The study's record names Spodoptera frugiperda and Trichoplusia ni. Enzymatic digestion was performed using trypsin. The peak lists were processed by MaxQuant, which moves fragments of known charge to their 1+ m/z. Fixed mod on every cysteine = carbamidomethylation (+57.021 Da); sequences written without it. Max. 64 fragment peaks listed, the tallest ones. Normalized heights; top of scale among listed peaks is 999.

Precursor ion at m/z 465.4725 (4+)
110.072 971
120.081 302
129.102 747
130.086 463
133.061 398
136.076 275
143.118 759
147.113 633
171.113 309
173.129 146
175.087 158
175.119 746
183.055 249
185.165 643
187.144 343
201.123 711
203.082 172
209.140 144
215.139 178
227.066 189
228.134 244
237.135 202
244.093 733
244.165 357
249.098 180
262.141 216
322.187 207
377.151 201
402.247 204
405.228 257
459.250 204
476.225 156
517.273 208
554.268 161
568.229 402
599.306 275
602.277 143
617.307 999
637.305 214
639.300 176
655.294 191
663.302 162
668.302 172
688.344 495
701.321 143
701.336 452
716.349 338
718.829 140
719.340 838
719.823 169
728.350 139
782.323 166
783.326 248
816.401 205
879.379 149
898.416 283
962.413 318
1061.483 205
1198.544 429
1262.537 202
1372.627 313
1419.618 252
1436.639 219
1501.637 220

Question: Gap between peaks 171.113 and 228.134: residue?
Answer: They sit 57.021 apart, and that matches glycine (G) (residue mass 57.021).

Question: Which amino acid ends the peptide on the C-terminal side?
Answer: Arginine, R.

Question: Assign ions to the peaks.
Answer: 175.119 (y1 +R), 322.187 (y2 +F), 459.250 (y3 +H), 663.302 (y5 +GM[+15.9949]), 879.379 (y7 +SE), 1262.537 (y10 +HVM[+15.9949]), 171.113 (b2 +IG), 228.134 (b3 +G), 599.306 (y5-CH4SO), 728.350 (y6-CH4SO), 962.413 (y8-CH4SO), 1061.483 (y9-CH4SO), 1198.544 (y10-CH4SO), 1501.637 (y12-NH3), 143.118 (a2), 110.072 (immonium H), 120.081 (immonium F)

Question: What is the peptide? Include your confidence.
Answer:
1. IGGIQQHVM[+15.9949]SEGM[+15.9949]HFR | almost certain, 99%

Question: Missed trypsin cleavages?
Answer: Zero missed sites.

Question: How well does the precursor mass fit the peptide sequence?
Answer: We calculate m/z 465.4726, so the error is -0.3 ppm.